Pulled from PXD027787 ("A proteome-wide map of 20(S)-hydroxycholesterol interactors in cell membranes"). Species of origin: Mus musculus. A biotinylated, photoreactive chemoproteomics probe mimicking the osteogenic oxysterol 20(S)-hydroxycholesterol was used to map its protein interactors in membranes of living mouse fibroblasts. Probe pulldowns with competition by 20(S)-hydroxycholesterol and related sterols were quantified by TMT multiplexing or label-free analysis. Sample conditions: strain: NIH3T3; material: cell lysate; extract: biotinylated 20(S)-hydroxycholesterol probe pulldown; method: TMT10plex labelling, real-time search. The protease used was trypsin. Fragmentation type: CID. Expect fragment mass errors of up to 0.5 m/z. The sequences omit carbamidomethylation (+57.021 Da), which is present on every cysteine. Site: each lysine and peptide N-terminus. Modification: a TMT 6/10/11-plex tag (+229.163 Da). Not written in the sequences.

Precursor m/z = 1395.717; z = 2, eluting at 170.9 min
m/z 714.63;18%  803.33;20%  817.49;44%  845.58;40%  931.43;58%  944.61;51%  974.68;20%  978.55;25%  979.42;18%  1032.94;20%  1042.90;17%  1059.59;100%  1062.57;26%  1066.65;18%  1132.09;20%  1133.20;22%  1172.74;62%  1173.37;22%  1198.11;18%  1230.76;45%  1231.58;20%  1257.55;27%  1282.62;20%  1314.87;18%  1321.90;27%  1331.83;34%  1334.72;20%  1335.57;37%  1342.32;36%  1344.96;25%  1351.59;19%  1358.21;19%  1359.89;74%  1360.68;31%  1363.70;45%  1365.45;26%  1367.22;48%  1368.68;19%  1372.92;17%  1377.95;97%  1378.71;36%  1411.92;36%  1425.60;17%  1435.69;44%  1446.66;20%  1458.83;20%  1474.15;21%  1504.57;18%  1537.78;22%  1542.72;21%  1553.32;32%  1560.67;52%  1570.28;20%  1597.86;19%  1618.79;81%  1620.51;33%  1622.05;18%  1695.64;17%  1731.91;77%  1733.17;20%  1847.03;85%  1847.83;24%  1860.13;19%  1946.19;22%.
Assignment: GVEGSWVDICNNPAMEAEILK
Confidence: almost certain, 99%
Alternative assignments: none
Modified residues: only the fixed ones
Formula: C116[13C]8H198N28[15N]2O38S2
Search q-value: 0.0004
Protein match: Long-chain-fatty-acid--CoA ligase 4 (Acsl4, Q9QUJ7)
Residues: 631-651
Observed mass: 2789.419 Da
Assignments: a6 (817.49), b6 (845.58), y6 (931.43), b7 (944.61), b8 (1059.59), y7 (1062.57), y16^2 (1066.65), b9 (1172.74), y9 (1230.76), y9+i (1231.58), y10 (1344.96), b11 (1446.66), y11 (1458.83), b12-H2O (1542.72), b12 (1560.67), y12 (1618.79), y13 (1731.91), y14 (1847.03), b15 (1860.13), y15 (1946.19)